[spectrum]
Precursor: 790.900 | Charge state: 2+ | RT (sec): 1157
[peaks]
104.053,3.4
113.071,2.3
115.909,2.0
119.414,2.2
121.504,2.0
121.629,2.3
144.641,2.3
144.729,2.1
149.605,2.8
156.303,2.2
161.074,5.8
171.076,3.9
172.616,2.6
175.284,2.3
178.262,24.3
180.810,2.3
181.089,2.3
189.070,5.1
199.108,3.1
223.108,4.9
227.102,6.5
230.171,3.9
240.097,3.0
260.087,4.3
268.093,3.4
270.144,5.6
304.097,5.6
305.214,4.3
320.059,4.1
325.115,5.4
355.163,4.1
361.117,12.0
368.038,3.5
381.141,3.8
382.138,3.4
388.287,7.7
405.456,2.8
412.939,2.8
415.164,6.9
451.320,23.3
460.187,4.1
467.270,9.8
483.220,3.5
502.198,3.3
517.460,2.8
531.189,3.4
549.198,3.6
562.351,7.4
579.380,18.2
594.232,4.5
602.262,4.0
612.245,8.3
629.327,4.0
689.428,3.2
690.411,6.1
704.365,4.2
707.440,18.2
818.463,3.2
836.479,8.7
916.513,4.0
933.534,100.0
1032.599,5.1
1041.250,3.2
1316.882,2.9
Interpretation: GMGDSTVPEQQK[TMTpro]
Match confidence: 99%
Monoisotopic mass: 1579.7837 Da; Share of listed intensity explained: 61%; Source protein: Carnitine O-acetyltransferase (Crat, P47934); Residues: 481-492; Organism: Mus musculus
Annotation: 104.053 is immonium M; 161.074 is a2; 189.070 is b2; 199.108 is int(PE-CO); 227.102 is int(PE); 260.087 is int(GDS); 304.097 is int(MGD); 305.214 is tag ion; 355.163 is int(PEQ); 361.117 is b4; 451.320 is y1; 483.220 is int(PEQQ); 531.189 is b6-H2O; 549.198 is b6; 562.351 is y2-NH3; 579.380 is y2; 689.428 is y3-H2O; 690.411 is y3-NH3; 707.440 is y3; 818.463 is y4-H2O; 836.479 is y4; 916.513 is y5-NH3; 933.534 is y5; 1032.599 is y6

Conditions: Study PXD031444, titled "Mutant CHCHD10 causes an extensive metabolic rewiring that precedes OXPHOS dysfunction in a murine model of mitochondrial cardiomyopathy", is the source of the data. Organism of origin: Mus musculus. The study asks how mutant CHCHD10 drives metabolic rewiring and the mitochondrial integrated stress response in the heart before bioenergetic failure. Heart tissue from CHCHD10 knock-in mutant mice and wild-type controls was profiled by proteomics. Conditions of this sample: material: heart. Proteins were digested with trypsin. Fragmentation by HCD; spectra measured on Orbitrap Fusion Lumos.